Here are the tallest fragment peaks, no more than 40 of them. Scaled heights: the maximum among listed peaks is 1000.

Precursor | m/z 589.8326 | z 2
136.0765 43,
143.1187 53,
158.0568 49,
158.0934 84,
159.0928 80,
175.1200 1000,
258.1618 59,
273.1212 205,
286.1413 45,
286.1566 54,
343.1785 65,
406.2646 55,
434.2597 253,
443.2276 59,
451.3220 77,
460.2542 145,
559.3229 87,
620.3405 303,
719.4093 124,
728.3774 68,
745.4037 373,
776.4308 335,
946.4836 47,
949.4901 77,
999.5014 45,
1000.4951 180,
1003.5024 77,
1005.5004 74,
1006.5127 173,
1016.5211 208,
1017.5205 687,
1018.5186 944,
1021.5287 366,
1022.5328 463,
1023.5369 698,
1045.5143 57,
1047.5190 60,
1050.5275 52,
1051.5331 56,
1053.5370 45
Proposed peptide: [TMTpro]-EWVGIDR
Chance of being right: 0.99
Modified residues: a TMTpro tag on the N-terminus | Elemental formula: C47[13C]7H84N12[15N]2O15 | Precursor mass error: +7.7 ppm | Bond coverage: 5 of 6 | Observed mass: 1177.651 Da | Order not shown by the fragments: I5-D6
Explained peaks:
mz,ion
158.09,y1-NH3
159.09,imm. W
175.12,y1
258.16,int. WV-CO
273.12,y2-NH3
286.14,int. GID
286.16,int. WV
343.18,int. WVG
406.26,a1
434.26,b1
443.23,y4-NH3
460.25,y4
559.32,y5
620.34,b2
719.41,b3
728.38,y6-NH3
745.40,y6
776.43,b4

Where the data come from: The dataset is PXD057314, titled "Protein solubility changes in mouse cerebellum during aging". The material is from Mus musculus. Experimental condition: run type: fraction series; material: cerebellum; fraction: 64. Digestion of the proteins employed trypsin. MS/MS on Orbitrap Exploris 480, fragmentation by HCD.